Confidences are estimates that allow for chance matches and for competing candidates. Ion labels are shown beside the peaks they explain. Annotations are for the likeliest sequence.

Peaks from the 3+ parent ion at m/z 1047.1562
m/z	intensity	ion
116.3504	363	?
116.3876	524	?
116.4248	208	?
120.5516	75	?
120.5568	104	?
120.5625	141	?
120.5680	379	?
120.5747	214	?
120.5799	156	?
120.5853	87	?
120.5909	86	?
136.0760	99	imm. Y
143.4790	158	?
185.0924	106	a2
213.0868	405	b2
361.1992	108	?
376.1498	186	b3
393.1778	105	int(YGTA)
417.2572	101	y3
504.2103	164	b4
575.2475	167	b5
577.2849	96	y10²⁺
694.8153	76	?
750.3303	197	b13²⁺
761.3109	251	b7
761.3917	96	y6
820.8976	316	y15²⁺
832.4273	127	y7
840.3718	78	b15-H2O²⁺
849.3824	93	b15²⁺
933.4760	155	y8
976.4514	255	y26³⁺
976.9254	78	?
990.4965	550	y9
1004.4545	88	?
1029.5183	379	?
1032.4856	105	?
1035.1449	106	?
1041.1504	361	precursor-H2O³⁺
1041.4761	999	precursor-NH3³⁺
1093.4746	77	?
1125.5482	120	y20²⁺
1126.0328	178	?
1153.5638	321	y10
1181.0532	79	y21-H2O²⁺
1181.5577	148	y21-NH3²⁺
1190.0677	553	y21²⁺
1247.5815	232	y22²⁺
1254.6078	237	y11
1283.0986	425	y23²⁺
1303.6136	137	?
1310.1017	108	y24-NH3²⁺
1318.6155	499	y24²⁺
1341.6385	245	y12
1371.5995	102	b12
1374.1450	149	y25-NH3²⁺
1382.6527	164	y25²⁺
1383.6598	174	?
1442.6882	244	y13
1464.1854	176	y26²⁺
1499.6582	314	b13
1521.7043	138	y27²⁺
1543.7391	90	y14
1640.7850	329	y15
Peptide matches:
* PDYQAADERPNNQPTTSTYGTANTENRK (90%)
Formula: C129H199N41O51 | Share of listed intensity explained: 71% | Bond coverage: 20 of 27 | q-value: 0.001 | Source protein: Condensin complex subunit dpy-26 (dpy-26, G5EGE9) | Position in protein: 1096-1123 | Organism: Caenorhabditis elegans | Order not fixed by the main ion series: R9-N12, N23-E25, N26-K28

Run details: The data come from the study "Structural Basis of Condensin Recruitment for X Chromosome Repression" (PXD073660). The sample derives from Caenorhabditis elegans. Digest: trypsin. The instrument used was Orbitrap Ascend.